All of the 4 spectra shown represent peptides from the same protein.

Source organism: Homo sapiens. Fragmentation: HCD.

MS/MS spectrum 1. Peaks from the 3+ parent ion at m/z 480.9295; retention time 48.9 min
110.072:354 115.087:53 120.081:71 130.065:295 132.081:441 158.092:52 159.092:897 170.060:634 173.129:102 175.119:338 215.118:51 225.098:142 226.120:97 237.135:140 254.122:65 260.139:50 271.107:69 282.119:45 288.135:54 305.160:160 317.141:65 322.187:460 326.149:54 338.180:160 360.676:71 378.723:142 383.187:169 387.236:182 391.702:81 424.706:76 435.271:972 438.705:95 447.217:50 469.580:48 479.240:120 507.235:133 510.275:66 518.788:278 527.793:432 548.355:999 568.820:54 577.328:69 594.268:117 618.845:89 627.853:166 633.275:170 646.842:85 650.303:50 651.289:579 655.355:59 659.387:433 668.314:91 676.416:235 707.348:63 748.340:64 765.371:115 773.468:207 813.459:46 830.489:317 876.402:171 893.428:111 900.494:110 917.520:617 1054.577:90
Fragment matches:
* 175.119 = y1 +R
* 322.187 = y2 +F
* 435.271 = y3 +L
* 548.355 = y4 +L
* 676.416 = y5 +Q
* 773.468 = y6 +P
* 387.236 = y6++
* 830.489 = y7 +G
* 917.520 = y8 +S
* 1054.577 = y9 +H
* 527.793 = y9++
* 577.328 = y10++ +V
* 627.853 = y11++ +T
* 288.135 = b2 +WT
* 668.314 = b6
* 765.371 = b7 +P
* 383.187 = b7++
* 893.428 = b8 +Q
* 447.217 = b8++
* 158.092 = y1-NH3
* 305.160 = y2-NH3
* 659.387 = y5-NH3
* 378.723 = y6-NH3++
* 813.459 = y7-NH3
* 900.494 = y8-NH3
* 518.788 = y9-H2O++
* 568.820 = y10-NH3++
* 618.845 = y11-H2O++
* 650.303 = b6-H2O
* 876.402 = b8-NH3
* 438.705 = b8-NH3++
* 260.139 = a2
* 225.098 = int(HS)
* 226.120 = int(PQ)
* 237.135 = int(VH)
* 282.119 = int(HSG)
* 338.180 = int(TVH)
* 110.072 = H immonium
* 120.081 = F immonium
* 159.092 = W immonium
Possible sequences:
1. WTVHSGPQLLFR	99%

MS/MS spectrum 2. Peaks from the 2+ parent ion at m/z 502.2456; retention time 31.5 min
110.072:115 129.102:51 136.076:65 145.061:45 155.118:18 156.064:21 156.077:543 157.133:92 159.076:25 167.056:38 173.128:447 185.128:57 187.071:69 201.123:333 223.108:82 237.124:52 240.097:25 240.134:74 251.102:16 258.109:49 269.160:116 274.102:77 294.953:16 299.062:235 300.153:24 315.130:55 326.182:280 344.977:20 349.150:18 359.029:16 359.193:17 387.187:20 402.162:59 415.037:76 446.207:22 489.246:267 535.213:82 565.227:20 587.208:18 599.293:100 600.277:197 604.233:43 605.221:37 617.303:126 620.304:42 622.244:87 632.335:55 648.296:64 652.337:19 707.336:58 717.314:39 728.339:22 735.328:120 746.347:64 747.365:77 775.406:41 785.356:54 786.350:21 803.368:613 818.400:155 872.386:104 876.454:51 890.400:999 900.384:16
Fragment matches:
* 156.077 = y1 +H
* 269.160 = y2 +I
* 326.182 = y3 +G
* 489.246 = y4 +Y
* 617.303 = y5 +Q
* 746.347 = y6 +E
* 803.368 = y7 +G
* 890.400 = y8 +S
* 201.123 = b2 +IS
* 387.187 = b4 +GE
* 735.328 = b7 +QYG
* 600.277 = y5-NH3
* 728.339 = y6-H2O
* 785.356 = y7-H2O
* 872.386 = y8-H2O
* 240.134 = b3-H2O
* 717.314 = b7-H2O
* 173.128 = a2
* 359.193 = a4
* 707.336 = a7
* 145.061 = int(SG)
* 159.076 = int(GE-CO)
* 187.071 = int(GE)
* 240.097 = int(EQ-H2O)
* 258.109 = int(EQ)
* 274.102 = int(SGE)
* 315.130 = int(GEQ)
* 349.150 = int(QYG)
* 402.162 = int(SGEQ)
* 110.072 = H immonium
* 136.076 = Y immonium
Possible sequences:
1. ISGEQYGIH	99%

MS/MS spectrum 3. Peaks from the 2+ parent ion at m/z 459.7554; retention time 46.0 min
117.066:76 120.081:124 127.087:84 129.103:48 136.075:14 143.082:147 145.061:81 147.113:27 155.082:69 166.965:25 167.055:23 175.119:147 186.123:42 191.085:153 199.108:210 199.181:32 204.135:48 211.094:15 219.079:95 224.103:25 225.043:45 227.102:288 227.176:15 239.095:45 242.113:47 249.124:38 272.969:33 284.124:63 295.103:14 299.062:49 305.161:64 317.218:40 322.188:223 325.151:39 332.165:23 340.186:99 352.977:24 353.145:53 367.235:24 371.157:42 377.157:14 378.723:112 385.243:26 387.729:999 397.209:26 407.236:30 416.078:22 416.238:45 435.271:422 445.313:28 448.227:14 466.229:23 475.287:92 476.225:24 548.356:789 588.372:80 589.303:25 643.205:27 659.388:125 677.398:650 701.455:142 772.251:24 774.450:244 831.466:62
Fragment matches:
* 175.119 = y1 +R
* 322.188 = y2 +F
* 435.271 = y3 +L
* 548.356 = y4 +L
* 677.398 = y5 +Q(+0.98)
* 774.450 = y6 +P
* 387.729 = y6++
* 831.466 = y7 +G
* 416.238 = y7++
* 145.061 = b2 +SG
* 242.113 = b3 +P
* 371.157 = b4 +Q(+0.98)
* 305.161 = y2-NH3
* 224.103 = b3-H2O
* 353.145 = b4-H2O
* 466.229 = b5-H2O
* 117.066 = a2
* 127.087 = int(GP-CO)
* 155.082 = int(GP)
* 199.108 = int(PQ(+0.98)-CO)
* 199.181 = int(LL-CO)
* 227.102 = int(PQ(+0.98))
* 227.176 = int(LL)
* 284.124 = int(GPQ(+0.98))
* 340.186 = int(PQ(+0.98)L)
* 397.209 = int(GPQ(+0.98)L)
* 120.081 = F immonium
Possible sequences:
1. SGPQ(+0.98)LLFR	99%

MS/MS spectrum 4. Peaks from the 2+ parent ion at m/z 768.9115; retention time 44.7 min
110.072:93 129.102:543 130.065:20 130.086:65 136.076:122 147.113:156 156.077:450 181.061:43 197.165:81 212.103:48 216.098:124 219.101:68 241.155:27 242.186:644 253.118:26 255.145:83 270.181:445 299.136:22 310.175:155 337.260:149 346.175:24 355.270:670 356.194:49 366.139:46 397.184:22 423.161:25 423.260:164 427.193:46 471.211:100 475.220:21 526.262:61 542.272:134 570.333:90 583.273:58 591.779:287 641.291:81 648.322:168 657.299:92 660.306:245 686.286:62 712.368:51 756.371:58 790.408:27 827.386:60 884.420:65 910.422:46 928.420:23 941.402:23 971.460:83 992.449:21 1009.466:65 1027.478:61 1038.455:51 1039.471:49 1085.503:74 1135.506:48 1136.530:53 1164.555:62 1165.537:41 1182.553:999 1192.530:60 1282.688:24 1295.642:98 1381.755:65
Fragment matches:
* 156.077 = y1 +H
* 255.145 = y2 +V
* 356.194 = y3 +T
* 542.272 = y4 +W
* 657.299 = y5 +D
* 756.371 = y6 +V
* 884.420 = y8 +GA
* 971.460 = y9 +S
* 1085.503 = y10 +N
* 1182.553 = y11 +P
* 591.779 = y11++
* 1295.642 = y12 +I
* 648.322 = y12++
* 712.368 = y13++ +K
* 242.186 = b2 +IK
* 355.270 = b3 +I
* 1282.688 = b12
* 1381.755 = b13 +V
* 1164.555 = y11-H2O
* 1165.537 = y11-NH3
* 583.273 = y11-NH3++
* 337.260 = b3-H2O
* 212.103 = int(PN)
* 216.098 = int(SGA)
* 299.136 = int(PNS)
* 427.193 = int(PNSGA)
* 526.262 = int(PNSGAV)
* 110.072 = H immonium
Possible sequences:
1. IKIPNSGAVDWTVH	99%

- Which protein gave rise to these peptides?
  Dual specificity mitogen-activated protein kinase kinase 5 (MAP2K5, Q13163).

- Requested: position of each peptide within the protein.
  IKIPNSGAVDWTVH (21-34), WTVHSGPQLLFR (31-42), SGPQLLFR (35-42), ISGEQYGIH (328-336).

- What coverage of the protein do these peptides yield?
  Coverage by residue: 31 of 448 (7%).